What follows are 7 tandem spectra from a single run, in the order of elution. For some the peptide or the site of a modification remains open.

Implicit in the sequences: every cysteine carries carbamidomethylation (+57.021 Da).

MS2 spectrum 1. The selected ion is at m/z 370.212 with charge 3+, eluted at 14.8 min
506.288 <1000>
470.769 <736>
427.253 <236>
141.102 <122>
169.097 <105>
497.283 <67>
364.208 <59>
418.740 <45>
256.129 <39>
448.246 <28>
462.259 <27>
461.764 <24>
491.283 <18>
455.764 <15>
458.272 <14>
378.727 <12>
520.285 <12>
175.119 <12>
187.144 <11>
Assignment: PASPAARVSPR [0.99]
Annotation:
506.288 <1000> y10^2
470.769 <736> y9^2
427.253 <236> y8^2
141.102 <122> a2
169.097 <105> b2
497.283 <67> y10-H2O^2
364.208 <59> p-H2O^3
418.740 <45> y8-NH3^2
256.129 <39> b3
448.246 <28> none
462.259 <27> y9-NH3^2
461.764 <24> y9-H2O^2
491.283 <18> none
455.764 <15> none
458.272 <14> y4
378.727 <12> y7^2
520.285 <12> none
175.119 <12> y1
187.144 <11> none

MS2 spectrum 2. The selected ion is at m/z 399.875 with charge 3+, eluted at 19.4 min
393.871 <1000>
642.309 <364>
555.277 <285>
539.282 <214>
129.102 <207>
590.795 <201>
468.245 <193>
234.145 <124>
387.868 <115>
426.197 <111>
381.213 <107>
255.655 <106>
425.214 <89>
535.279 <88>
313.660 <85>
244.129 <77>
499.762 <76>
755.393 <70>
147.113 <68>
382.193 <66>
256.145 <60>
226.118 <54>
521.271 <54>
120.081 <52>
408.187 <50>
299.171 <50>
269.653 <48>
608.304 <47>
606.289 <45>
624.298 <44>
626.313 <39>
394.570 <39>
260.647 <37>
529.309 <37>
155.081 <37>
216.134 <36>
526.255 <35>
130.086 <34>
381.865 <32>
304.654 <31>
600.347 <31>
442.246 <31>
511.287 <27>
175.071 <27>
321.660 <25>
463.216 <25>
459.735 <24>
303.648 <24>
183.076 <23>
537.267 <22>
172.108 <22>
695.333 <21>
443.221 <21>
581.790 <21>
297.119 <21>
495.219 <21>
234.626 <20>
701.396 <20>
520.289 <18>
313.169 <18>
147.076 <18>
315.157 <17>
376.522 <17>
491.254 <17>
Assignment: QADKISSSFSK [0.99]
Annotation:
393.871 <1000> p-H2O^3
642.309 <364> y6
555.277 <285> y5
539.282 <214> b5-NH3
129.102 <207> y1-H2O
590.795 <201> none
468.245 <193> y4
234.145 <124> y2
387.868 <115> none
426.197 <111> b4-NH3
381.213 <107> y3
255.655 <106> none
425.214 <89> b4-H2O
535.279 <88> y10^2
313.660 <85> b6-NH3^2
244.129 <77> internal DK
499.762 <76> y9^2
755.393 <70> y7
147.113 <68> y1
382.193 <66> none
256.145 <60> none
226.118 <54> none
521.271 <54> none
120.081 <52> F immonium
408.187 <50> none
299.171 <50> none
269.653 <48> b5-H2O^2
608.304 <47> none
606.289 <45> none
624.298 <44> y6-H2O
626.313 <39> b6-NH3
394.570 <39> none
260.647 <37> none
529.309 <37> none
155.081 <37> none
216.134 <36> y2-H2O
526.255 <35> b10^2
130.086 <34> y1-NH3
381.865 <32> none
304.654 <31> none
600.347 <31> none
442.246 <31> y8^2
511.287 <27> none
175.071 <27> internal SS
321.660 <25> y6^2
463.216 <25> none
459.735 <24> none
303.648 <24> none
183.076 <23> b2-NH3
537.267 <22> y5-H2O
172.108 <22> a2
695.333 <21> none
443.221 <21> b4
581.790 <21> none
297.119 <21> b3-H2O
495.219 <21> none
234.626 <20> y4^2
701.396 <20> none
520.289 <18> none
313.169 <18> b6-H2O^2
147.076 <18> internal SS-CO
315.157 <17> none
376.522 <17> none
491.254 <17> none

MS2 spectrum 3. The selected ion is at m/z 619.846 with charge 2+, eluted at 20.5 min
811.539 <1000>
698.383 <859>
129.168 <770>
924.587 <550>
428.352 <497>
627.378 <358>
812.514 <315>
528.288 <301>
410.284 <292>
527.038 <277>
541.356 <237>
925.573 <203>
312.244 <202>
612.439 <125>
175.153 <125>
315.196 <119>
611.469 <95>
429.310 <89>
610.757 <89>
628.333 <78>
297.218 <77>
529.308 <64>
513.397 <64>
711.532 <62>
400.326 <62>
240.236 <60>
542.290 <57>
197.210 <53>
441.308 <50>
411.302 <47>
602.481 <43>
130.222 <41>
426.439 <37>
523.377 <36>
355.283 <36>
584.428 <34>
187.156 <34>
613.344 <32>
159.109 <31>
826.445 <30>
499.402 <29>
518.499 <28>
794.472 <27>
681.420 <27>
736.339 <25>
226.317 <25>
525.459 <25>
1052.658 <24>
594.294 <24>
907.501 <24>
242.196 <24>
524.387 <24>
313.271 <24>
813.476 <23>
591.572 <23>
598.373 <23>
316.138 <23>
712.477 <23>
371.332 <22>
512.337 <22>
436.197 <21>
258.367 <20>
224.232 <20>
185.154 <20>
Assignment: GEKLLAVSEHR [0.60]
Annotation:
811.539 <1000> none
698.383 <859> none
129.168 <770> none
924.587 <550> none
428.352 <497> none
627.378 <358> none
812.514 <315> none
528.288 <301> none
410.284 <292> none
527.038 <277> none
541.356 <237> none
925.573 <203> none
312.244 <202> none
612.439 <125> none
175.153 <125> none
315.196 <119> none
611.469 <95> none
429.310 <89> none
610.757 <89> none
628.333 <78> none
297.218 <77> none
529.308 <64> none
513.397 <64> none
711.532 <62> none
400.326 <62> none
240.236 <60> none
542.290 <57> none
197.210 <53> none
441.308 <50> none
411.302 <47> none
602.481 <43> none
130.222 <41> none
426.439 <37> none
523.377 <36> none
355.283 <36> none
584.428 <34> none
187.156 <34> none
613.344 <32> none
159.109 <31> none
826.445 <30> none
499.402 <29> none
518.499 <28> none
794.472 <27> none
681.420 <27> none
736.339 <25> none
226.317 <25> none
525.459 <25> none
1052.658 <24> none
594.294 <24> none
907.501 <24> y8-NH3
242.196 <24> none
524.387 <24> none
313.271 <24> none
813.476 <23> none
591.572 <23> none
598.373 <23> none
316.138 <23> none
712.477 <23> none
371.332 <22> none
512.337 <22> none
436.197 <21> none
258.367 <20> none
224.232 <20> none
185.154 <20> none

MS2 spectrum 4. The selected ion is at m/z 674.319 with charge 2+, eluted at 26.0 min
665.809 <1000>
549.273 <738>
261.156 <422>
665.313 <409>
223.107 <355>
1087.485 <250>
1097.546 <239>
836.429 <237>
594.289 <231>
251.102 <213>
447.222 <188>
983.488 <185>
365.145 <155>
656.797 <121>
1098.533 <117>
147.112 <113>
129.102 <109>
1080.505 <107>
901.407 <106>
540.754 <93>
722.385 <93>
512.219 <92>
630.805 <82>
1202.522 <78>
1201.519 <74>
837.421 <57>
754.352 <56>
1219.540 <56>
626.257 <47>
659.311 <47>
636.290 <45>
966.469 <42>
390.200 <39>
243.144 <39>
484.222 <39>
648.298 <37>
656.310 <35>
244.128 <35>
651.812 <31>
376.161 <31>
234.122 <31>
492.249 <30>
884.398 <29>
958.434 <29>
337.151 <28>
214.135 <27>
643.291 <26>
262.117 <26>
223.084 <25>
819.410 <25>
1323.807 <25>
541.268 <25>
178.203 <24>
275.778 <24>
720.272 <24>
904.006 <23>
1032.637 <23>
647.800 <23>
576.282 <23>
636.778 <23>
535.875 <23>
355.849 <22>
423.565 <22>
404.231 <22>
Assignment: SYNFNKFGENK [0.99]
Annotation:
665.809 <1000> p-NH3^2
549.273 <738> y9^2
261.156 <422> y2
665.313 <409> p-H2O^2
223.107 <355> a2
1087.485 <250> b9
1097.546 <239> y9
836.429 <237> y7
594.289 <231> y5
251.102 <213> b2
447.222 <188> y4
983.488 <185> y8
365.145 <155> b3
656.797 <121> none
1098.533 <117> none
147.112 <113> y1
129.102 <109> y1-H2O
1080.505 <107> y9-NH3
901.407 <106> b7
540.754 <93> y9-NH3^2
722.385 <93> y6
512.219 <92> b4
630.805 <82> y10^2
1202.522 <78> b10 iso1
1201.519 <74> b10
837.421 <57> none
754.352 <56> b6
1219.540 <56> none
626.257 <47> b5
659.311 <47> none
636.290 <45> none
966.469 <42> y8-NH3
390.200 <39> y3
243.144 <39> y2-H2O
484.222 <39> a4
648.298 <37> none
656.310 <35> none
244.128 <35> y2-NH3
651.812 <31> none
376.161 <31> internal NFN
234.122 <31> internal NF-CO
492.249 <30> y8^2
884.398 <29> b7-NH3
958.434 <29> b8
337.151 <28> a3
214.135 <27> none
643.291 <26> none
262.117 <26> internal NF
223.084 <25> none
819.410 <25> y7-NH3
1323.807 <25> none
541.268 <25> none
178.203 <24> none
275.778 <24> none
720.272 <24> none
904.006 <23> none
1032.637 <23> none
647.800 <23> none
576.282 <23> y5-H2O
636.778 <23> none
535.875 <23> none
355.849 <22> none
423.565 <22> none
404.231 <22> none

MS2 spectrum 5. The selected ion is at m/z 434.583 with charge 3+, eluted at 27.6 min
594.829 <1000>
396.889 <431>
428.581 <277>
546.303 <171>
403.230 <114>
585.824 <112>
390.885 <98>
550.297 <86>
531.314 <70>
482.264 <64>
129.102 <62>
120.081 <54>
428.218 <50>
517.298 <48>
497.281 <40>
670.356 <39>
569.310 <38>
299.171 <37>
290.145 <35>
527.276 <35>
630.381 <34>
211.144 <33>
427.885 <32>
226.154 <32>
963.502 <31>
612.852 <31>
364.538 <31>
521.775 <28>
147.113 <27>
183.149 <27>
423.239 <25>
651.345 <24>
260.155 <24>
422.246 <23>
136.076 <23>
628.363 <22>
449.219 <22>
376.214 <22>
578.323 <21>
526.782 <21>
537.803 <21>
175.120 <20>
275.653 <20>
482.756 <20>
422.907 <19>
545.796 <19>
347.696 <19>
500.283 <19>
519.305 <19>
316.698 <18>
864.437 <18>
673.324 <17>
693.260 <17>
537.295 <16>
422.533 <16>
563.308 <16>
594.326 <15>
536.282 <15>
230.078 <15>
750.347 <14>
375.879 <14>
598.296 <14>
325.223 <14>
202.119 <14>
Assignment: IPKVGHTFFQK [0.99]
Annotation:
594.829 <1000> y10^2
396.889 <431> y10^3
428.581 <277> p-H2O^3
546.303 <171> y9^2
403.230 <114> none
585.824 <112> y10-H2O^2
390.885 <98> none
550.297 <86> none
531.314 <70> none
482.264 <64> none
129.102 <62> y1-H2O
120.081 <54> F immonium
428.218 <50> none
517.298 <48> none
497.281 <40> none
670.356 <39> y5
569.310 <38> y4
299.171 <37> none
290.145 <35> none
527.276 <35> none
630.381 <34> none
211.144 <33> b2
427.885 <32> none
226.154 <32> internal PK
963.502 <31> y8
612.852 <31> none
364.538 <31> y9^3
521.775 <28> none
147.113 <27> y1
183.149 <27> a2
423.239 <25> none
651.345 <24> none
260.155 <24> none
422.246 <23> none
136.076 <23> none
628.363 <22> none
449.219 <22> none
376.214 <22> none
578.323 <21> b10^2
526.782 <21> none
537.803 <21> none
175.120 <20> none
275.653 <20> none
482.756 <20> none
422.907 <19> none
545.796 <19> none
347.696 <19> none
500.283 <19> none
519.305 <19> internal PKVGH
316.698 <18> b6^2
864.437 <18> y7
673.324 <17> none
693.260 <17> none
537.295 <16> y9-H2O^2
422.533 <16> none
563.308 <16> none
594.326 <15> none
536.282 <15> none
230.078 <15> none
750.347 <14> none
375.879 <14> none
598.296 <14> none
325.223 <14> internal PKV
202.119 <14> none

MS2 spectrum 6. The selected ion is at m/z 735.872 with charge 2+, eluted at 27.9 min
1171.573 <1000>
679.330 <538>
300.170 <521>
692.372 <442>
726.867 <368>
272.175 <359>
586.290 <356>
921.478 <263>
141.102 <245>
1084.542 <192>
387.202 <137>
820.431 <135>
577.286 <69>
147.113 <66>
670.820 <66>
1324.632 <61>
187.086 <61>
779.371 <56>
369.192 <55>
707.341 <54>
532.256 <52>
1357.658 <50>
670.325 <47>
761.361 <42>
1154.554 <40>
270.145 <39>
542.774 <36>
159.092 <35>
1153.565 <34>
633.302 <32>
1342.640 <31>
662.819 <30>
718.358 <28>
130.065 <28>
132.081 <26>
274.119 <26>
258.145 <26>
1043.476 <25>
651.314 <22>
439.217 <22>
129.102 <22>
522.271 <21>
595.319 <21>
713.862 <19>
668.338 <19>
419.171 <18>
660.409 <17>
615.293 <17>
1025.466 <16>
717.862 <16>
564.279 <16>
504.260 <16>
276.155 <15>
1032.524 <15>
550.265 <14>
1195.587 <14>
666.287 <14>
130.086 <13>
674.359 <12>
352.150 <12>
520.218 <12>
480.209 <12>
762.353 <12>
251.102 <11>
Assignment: IWSYTQPRYEK [0.99]
Annotation:
1171.573 <1000> y9
679.330 <538> y10^2
300.170 <521> b2
692.372 <442> y5
726.867 <368> p-H2O^2
272.175 <359> a2
586.290 <356> y9^2
921.478 <263> y7
141.102 <245> none
1084.542 <192> y8
387.202 <137> b3
820.431 <135> y6
577.286 <69> y9-H2O^2
147.113 <66> y1
670.820 <66> y10-NH3^2
1324.632 <61> b10
187.086 <61> none
779.371 <56> b6
369.192 <55> b3-H2O
707.341 <54> none
532.256 <52> b4-H2O
1357.658 <50> y10
670.325 <47> y10-H2O^2
761.361 <42> b6-H2O
1154.554 <40> y9-NH3
270.145 <39> none
542.774 <36> y8^2
159.092 <35> W immonium
1153.565 <34> y9-H2O
633.302 <32> b5-H2O
1342.640 <31> none
662.819 <30> b10^2
718.358 <28> none
130.065 <28> none
132.081 <26> none
274.119 <26> internal WS
258.145 <26> y2-H2O
1043.476 <25> none
651.314 <22> b5
439.217 <22> y3
129.102 <22> y1-H2O
522.271 <21> a4
595.319 <21> y4
713.862 <19> none
668.338 <19> none
419.171 <18> none
660.409 <17> none
615.293 <17> none
1025.466 <16> none
717.862 <16> none
564.279 <16> none
504.260 <16> none
276.155 <15> y2
1032.524 <15> b8
550.265 <14> b4
1195.587 <14> b9
666.287 <14> none
130.086 <13> y1-NH3
674.359 <12> y5-H2O
352.150 <12> internal SYT
520.218 <12> none
480.209 <12> internal SYTQ
762.353 <12> none
251.102 <11> internal SY

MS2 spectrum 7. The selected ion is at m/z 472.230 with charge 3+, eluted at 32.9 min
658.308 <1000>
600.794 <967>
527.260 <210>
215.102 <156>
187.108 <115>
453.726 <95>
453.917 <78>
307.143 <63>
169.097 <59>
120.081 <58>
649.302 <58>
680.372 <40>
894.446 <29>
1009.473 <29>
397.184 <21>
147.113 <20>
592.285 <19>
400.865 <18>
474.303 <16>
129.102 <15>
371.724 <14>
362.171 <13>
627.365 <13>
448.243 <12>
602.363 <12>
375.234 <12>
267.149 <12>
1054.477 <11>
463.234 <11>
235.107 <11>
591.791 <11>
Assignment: VDFFIRNSECK [0.99]
Annotation:
658.308 <1000> y10^2
600.794 <967> y9^2
527.260 <210> y8^2
215.102 <156> b2
187.108 <115> a2
453.726 <95> y7^2
453.917 <78> none
307.143 <63> y2
169.097 <59> none
120.081 <58> F immonium
649.302 <58> y10-H2O^2
680.372 <40> none
894.446 <29> none
1009.473 <29> none
397.184 <21> y6^2
147.113 <20> y1
592.285 <19> y9-NH3^2
400.865 <18> y9^3
474.303 <16> none
129.102 <15> y1-H2O
371.724 <14> none
362.171 <13> b3
627.365 <13> none
448.243 <12> none
602.363 <12> none
375.234 <12> none
267.149 <12> none
1054.477 <11> none
463.234 <11> none
235.107 <11> none
591.791 <11> y9-H2O^2

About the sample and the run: Sample details: run type: standard. Fragmentation by HCD. Source: synthetic peptides.